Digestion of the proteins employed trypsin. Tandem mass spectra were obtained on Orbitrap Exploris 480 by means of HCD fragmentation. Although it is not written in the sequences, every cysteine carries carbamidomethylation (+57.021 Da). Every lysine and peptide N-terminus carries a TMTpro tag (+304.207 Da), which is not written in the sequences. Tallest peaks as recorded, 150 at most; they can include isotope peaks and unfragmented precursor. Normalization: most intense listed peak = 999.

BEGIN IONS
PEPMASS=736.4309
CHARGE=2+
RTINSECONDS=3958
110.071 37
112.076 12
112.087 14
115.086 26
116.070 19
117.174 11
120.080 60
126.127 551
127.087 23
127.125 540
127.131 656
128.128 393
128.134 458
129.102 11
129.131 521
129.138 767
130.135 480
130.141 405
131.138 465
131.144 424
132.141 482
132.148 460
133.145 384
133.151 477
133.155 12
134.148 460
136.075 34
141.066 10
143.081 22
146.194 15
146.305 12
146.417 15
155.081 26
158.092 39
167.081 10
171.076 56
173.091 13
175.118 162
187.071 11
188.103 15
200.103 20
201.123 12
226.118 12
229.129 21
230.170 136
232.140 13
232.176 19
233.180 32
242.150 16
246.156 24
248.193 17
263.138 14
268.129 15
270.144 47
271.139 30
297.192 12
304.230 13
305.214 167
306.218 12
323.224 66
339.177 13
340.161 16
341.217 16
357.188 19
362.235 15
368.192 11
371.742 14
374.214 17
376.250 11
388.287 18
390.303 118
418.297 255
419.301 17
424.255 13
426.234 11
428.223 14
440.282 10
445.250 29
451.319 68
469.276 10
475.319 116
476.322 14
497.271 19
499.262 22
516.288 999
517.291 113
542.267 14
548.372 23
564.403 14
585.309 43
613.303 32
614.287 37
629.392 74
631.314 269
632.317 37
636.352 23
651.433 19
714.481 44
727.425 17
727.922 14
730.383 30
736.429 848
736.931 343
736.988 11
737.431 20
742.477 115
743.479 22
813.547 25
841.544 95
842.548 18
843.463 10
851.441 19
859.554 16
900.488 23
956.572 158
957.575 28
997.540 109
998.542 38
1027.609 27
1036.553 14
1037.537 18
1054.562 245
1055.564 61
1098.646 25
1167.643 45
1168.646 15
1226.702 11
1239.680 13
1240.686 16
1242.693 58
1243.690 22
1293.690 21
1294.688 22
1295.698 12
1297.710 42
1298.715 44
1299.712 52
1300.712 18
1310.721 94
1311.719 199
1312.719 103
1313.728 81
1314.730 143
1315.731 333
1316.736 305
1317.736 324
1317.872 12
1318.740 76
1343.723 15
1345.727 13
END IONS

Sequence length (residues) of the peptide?
It contains 12 residues.

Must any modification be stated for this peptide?
No.

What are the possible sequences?
LGPGLVDAAQAR
Match probability: 0.99
Other candidates: none

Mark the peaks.
  516.288 y5
  736.429 precursor²⁺
  129.138 reporter ion
  127.131 reporter ion
  126.127 reporter ion
  127.125 reporter ion
  129.131 reporter ion
  132.141 reporter ion
  130.135 reporter ion
  133.151 reporter ion
  131.138 reporter ion
  134.148 reporter ion
  132.148 reporter ion
  128.134 reporter ion
  131.144 reporter ion
  130.141 reporter ion
  128.128 reporter ion
  133.145 reporter ion
  736.931 precursor²⁺+i
  631.314 y6
  418.297 b1
  1054.562 y11
  305.214 tag ion
  175.118 y1
  956.572 b7
  390.303 a1
  475.319 b2
  742.477 b5
  517.291 y5+i
  997.540 y10
  841.544 b6
  629.392 b4
  1055.564 y11+i
  714.481 a5
  158.092 y1-NH3
  998.542 y10+i
  614.287 y6-NH3
  632.317 y6+i
  613.303 y6-H2O
  271.139 int AAQ
  730.383 y7
  445.250 y4
  957.575 b7+i
  1027.609 b8
  115.086 int AA-CO
  155.081 int GP
  813.547 a6
  1098.646 b9
  246.156 y2
  900.488 y9
  127.087 int GP-CO
  499.262 y5-NH3
  743.479 b5+i
  143.081 int AA
  229.129 y2-NH3
  200.103 int AQ
  737.431 precursor²⁺+2i
  357.188 y3-NH3
  842.548 b6+i
  1037.537 y11-NH3
  419.301 b1+i
  727.425 precursor-H2O²⁺
  374.214 y3
  476.322 b2+i
  428.223 y4-NH3
  727.922 precursor-H2O²⁺+i
  112.087 R-NH3 immonium
  1036.553 y11-H2O
  133.155 reporter ion
  306.218 tag ion+i
  187.071 int DA
  1226.702 b10
  843.463 y8